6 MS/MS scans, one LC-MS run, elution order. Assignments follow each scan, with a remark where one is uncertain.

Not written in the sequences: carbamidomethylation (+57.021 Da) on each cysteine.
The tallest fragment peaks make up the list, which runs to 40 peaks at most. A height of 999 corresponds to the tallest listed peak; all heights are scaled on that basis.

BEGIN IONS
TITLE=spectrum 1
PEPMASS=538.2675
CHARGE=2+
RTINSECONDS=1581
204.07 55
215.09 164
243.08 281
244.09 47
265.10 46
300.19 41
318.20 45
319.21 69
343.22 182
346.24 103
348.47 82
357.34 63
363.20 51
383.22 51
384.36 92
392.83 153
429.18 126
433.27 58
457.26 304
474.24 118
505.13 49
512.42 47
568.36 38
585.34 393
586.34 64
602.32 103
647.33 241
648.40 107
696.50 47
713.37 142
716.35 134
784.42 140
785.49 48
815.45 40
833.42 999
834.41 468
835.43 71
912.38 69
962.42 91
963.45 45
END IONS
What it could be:
1. IEGEITNN(deam)GK: 65%
2. IEGEITN(deam)NGK: 30%
These differ only in where the modification sits.
Protein match: DUF1410 domain-containing protein (mhp446, Q600K9); Precursor neutral mass: 1074.520 Da
Ions assigned for the first candidate:
  833.42 y8
  834.41 y8 isotope
  243.08 b2
  647.33 y6
  215.09 a2
  429.18 b4
  648.40 y6 isotope
  962.42 y9
  912.38 b9-NH3
  319.21 y3
  433.27 y4
  204.07 y2
  963.45 y9 isotope
  300.19 b3
  815.45 y8-H2O

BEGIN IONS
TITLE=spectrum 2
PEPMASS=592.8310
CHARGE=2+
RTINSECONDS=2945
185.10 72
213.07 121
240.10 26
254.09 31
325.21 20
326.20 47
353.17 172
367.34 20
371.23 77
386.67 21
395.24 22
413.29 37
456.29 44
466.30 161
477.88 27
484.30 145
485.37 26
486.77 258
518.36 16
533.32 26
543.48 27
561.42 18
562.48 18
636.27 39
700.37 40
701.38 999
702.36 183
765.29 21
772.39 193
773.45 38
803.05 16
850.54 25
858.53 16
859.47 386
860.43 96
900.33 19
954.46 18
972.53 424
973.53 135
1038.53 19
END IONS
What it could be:
1. VIISAPAGN(deam)DVK: 90%
Modified residues: deamidation on N9; Elemental formula: C52H89N13O18; Protein match: Glyceraldehyde-3-phosphate dehydrogenase (gap, Q602B4); Precursor neutral mass: 1183.647 Da
Ions assigned:
  701.38 y7
  972.53 y10
  859.47 y9
  486.77 y10++
  772.39 y8
  702.36 y7 isotope
  466.30 b5-H2O
  484.30 b5
  973.53 y10 isotope
  213.07 b2
  860.43 y9 isotope
  185.10 a2
  326.20 b3
  456.29 a5
  773.45 y8 isotope
  413.29 b4
  543.48 y11++
  477.88 y10-H2O++
  533.32 y5
  485.37 b5 isotope
  395.24 b4-H2O
  386.67 y8++
  1038.53 b11
  954.46 y10-H2O

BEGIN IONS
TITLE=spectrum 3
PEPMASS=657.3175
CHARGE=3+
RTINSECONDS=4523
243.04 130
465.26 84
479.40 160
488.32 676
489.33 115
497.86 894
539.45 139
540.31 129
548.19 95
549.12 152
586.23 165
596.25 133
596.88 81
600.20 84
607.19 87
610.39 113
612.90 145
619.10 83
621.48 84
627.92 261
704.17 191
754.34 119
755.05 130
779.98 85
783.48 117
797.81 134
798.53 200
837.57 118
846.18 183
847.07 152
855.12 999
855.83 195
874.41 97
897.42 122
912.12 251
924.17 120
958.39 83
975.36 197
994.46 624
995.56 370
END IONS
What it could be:
1. NQNSTSQNTPNFSAFAIK selected as M+1: 90%
Modified residues: none; Elemental formula: C84H129N25O30; Protein match: DUF1410 domain-containing protein (mhp446, Q600K9); Precursor neutral mass: 1968.931 Da (M+1 peak)
Ions assigned:
  855.12 b16++ or y16-H2O++
  497.86 y9++
  488.32 b9++
  994.46 y9
  995.56 y9 isotope
  912.12 b17++
  975.36 b9
  479.40 b9-H2O++
  243.04 b2
  897.42 y8
  754.34 y14-H2O++
  783.48 y7
  874.41 b8
  548.19 y10++

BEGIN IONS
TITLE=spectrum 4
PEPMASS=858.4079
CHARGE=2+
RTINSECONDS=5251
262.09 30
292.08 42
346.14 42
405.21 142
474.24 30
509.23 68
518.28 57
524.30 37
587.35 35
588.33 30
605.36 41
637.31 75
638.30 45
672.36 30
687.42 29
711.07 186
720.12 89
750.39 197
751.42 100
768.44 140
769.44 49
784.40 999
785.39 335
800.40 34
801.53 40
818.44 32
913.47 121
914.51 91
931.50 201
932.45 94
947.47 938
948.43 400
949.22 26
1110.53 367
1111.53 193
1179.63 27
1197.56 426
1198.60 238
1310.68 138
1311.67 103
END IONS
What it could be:
1. IYQLSYYPYFDSR selected as M+1: 99%
Modified residues: none; Elemental formula: C83H111N17O23; Protein match: Uncharacterized protein (mhp487, Q600G8); Precursor neutral mass: 1714.801 Da (M+1 peak)
Ions assigned:
  784.40 y6
  947.47 y7
  1197.56 y9
  948.43 y7 isotope
  1110.53 y8
  785.39 y6 isotope
  1198.60 y9 isotope
  931.50 b7
  750.39 b6-H2O
  1111.53 y8 isotope
  711.07 y11-H2O++
  405.21 b3
  768.44 b6
  1310.68 y10
  913.47 b7-H2O
  1311.67 y10 isotope
  932.45 b7 isotope
  720.12 y11++
  518.28 b4
  769.44 b6 isotope
  605.36 b5
  801.53 y12++
  524.30 y4
  587.35 b5-H2O
  474.24 y7++
  262.09 y2
  687.42 y5
  1179.63 y9-H2O

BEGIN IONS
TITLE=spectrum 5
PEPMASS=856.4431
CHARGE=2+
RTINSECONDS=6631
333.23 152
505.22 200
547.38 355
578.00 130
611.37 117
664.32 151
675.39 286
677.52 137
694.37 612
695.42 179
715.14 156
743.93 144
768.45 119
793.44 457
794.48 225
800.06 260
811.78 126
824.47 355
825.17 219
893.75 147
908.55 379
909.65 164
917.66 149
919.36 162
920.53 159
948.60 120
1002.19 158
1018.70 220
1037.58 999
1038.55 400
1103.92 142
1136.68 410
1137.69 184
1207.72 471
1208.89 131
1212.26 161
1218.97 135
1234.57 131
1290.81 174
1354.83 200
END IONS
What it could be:
1. PFLM(ox)AVEDVFTITGR: 65%
2. P(ox)FLMAVEDVFTITGR: 30%
These differ only in where the modification sits.
Protein match: Elongation factor Tu (tuf, Q600B6); Precursor neutral mass: 1710.872 Da
Ions assigned for the first candidate:
  1037.58 y9
  694.37 y6
  1207.72 y11
  793.44 y7
  1136.68 y10
  1038.55 y9 isotope
  908.55 y8
  547.38 y5
  675.39 b6
  794.48 y7 isotope
  1018.70 b9
  505.22 b4
  1354.83 y12
  1137.69 y10 isotope
  695.42 y6 isotope
  909.65 y8 isotope
  919.36 b8
  333.23 y3
  1208.89 y11 isotope

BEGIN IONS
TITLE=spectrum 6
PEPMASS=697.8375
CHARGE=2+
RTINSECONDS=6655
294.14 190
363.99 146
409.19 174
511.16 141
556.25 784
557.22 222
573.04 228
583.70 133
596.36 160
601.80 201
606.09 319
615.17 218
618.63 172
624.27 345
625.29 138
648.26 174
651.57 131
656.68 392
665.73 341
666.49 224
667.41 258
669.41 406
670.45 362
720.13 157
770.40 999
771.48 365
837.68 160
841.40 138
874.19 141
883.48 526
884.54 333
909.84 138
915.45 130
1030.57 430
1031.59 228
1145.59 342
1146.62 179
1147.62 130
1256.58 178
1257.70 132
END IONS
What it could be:
1. M(ox)TDFLTIFDFK selected as M+1: 99%
Modified residues: oxidation on M1; Elemental formula: C66H96N12O19S; Protein match: phenylalanine--tRNA ligase (pheS, Q601U5); Precursor neutral mass: 1393.660 Da (M+1 peak)
Ions assigned:
  770.40 y6
  556.25 y4
  883.48 y7
  1030.57 y8
  669.41 y5
  771.48 y6 isotope
  624.27 b5
  1145.59 y9
  884.54 y7 isotope
  1031.59 y8 isotope
  557.22 y4 isotope
  294.14 y2
  1146.62 y9 isotope
  409.19 y3
  363.99 b3
  511.16 b4
  625.29 b5 isotope

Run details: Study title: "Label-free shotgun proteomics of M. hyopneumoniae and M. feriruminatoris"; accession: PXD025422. Species in the dataset: Mesomycoplasma hyopneumoniae 232 and Mycoplasma feriruminatoris. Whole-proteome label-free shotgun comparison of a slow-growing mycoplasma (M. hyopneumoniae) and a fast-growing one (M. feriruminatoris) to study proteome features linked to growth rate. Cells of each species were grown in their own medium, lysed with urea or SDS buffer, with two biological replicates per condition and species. Conditions of this sample: strain: 232; material: cells; medium: Hayflick medium without glucose with 0.5% sodium pyruvate; time: 48 h growth. The sample was digested using trypsin. Recorded with CID fragmentation (instrument: LTQ Orbitrap Velos). The fragment scans are low resolution (about ±0.5 m/z).